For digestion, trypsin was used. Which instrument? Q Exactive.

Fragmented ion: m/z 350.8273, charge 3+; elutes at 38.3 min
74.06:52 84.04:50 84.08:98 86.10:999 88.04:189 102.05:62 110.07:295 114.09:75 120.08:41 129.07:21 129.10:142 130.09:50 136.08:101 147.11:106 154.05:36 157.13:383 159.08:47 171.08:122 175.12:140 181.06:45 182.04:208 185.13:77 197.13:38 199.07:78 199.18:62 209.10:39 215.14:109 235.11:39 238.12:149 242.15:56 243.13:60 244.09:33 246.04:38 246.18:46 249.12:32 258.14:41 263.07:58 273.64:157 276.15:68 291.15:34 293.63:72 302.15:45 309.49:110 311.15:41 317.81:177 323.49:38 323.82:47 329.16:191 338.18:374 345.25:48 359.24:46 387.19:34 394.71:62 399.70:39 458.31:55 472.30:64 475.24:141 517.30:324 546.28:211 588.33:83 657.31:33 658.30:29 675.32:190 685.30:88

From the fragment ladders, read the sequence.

Precursor record: m/z 350.8273 | charge 3+ | neutral mass 1049.460 Da.

y series, reading in from the C-terminus, initial value water plus a proton (19.018):
y1 175.12: +156.10 = R
y2 338.18: +163.06 = Y
y3 475.24: +137.06 = H
y4 546.28: +71.04 = A
y5 675.32: +129.04 = E
Subtracting the last y ion from MH+: 375.15 = a gap (residues unknown)

What the steps support is <375.15>EAHYR; they leave the rest open.

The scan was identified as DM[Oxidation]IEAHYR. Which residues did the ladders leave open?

375.15 Da is DM[Oxidation]I, whose residues add up to 375.146.
Calculated mass 1049.460 Da; observed 1049.460 Da.

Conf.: 99%
Identified fragments:
86.10 → imm L/I
338.18 → y_2
110.07 → imm H
546.28 → y_4
329.16 → y_5-H2O 2+
675.32 → y_5
88.04 → a_1
273.64 → y_4 2+
238.12 → y_3 2+
475.24 → y_3
175.12 → y_1
215.14 → internal IE-CO
136.08 → imm Y
199.07 → b_2-CH4SO
102.05 → imm E
394.71 → y_6 2+
243.13 → internal IE
263.07 → b_2
84.04 → imm E-H2O
209.10 → internal AH
657.31 → y_5-H2O